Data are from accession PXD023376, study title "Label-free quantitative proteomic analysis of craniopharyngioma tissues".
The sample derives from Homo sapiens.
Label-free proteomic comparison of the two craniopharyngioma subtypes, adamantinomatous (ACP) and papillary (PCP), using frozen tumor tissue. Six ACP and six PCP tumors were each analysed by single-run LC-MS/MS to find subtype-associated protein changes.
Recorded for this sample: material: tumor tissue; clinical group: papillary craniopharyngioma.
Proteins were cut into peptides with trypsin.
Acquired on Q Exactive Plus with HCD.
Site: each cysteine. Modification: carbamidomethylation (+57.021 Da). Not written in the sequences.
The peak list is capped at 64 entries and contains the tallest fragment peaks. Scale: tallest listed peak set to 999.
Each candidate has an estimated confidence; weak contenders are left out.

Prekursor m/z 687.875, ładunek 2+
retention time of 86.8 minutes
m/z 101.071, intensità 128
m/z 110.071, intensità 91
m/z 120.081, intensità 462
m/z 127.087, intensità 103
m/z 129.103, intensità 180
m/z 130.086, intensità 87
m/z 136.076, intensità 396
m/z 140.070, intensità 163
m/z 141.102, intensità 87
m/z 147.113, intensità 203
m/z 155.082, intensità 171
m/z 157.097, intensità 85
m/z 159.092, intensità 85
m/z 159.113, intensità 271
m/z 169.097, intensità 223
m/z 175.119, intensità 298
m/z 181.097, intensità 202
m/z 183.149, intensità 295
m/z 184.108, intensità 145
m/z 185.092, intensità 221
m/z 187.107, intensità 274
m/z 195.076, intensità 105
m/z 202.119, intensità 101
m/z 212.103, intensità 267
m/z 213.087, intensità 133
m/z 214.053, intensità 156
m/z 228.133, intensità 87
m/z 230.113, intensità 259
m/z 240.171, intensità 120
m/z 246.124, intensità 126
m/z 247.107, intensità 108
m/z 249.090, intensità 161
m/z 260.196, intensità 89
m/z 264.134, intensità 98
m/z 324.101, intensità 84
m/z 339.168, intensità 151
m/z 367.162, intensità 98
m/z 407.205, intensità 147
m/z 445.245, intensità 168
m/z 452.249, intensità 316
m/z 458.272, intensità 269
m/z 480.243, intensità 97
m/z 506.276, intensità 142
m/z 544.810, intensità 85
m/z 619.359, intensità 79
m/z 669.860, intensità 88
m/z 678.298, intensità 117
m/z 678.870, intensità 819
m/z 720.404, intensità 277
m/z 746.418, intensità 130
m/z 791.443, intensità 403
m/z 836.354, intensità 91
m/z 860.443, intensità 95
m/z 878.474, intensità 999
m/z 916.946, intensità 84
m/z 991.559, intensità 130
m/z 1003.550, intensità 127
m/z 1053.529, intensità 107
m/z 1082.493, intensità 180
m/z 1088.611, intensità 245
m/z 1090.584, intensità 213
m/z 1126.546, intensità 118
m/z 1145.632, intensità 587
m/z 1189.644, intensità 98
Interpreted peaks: y1 +R (175.119), y3 +MT (407.205), y4 +V (506.276), y5 +L (619.359), y6 +T (720.404), y7 +A (791.443), y8 +S (878.474), y9 +I (991.559), y10 +P (1088.611), y10 2+ (544.810), y11 +G (1145.632), b2 +QT (230.113), b2-H2O (212.103), b2-NH3 (213.087), b4-NH3 (367.162), b5-NH3 (480.243), a1 (101.071), a2 (202.119), prec-H2O 2+ (678.870), GP-CO internal (127.087), GP internal (155.082), TLVM internal (445.245)
Proposed sequence: QTGPISATLVMTR
ID confidence: 0.99
Modifications: none | Chemical formula: C58H103N17O19S | Calculated mass: 1373.7337 Da | Share of listed intensity explained: 46% | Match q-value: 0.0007 | Protein match: Fibulin-5 (FBLN5, Q9UBX5) | Neutral mass: 1373.735 Da | Order not fixed by the main ion series: Q1-T2, M11-T12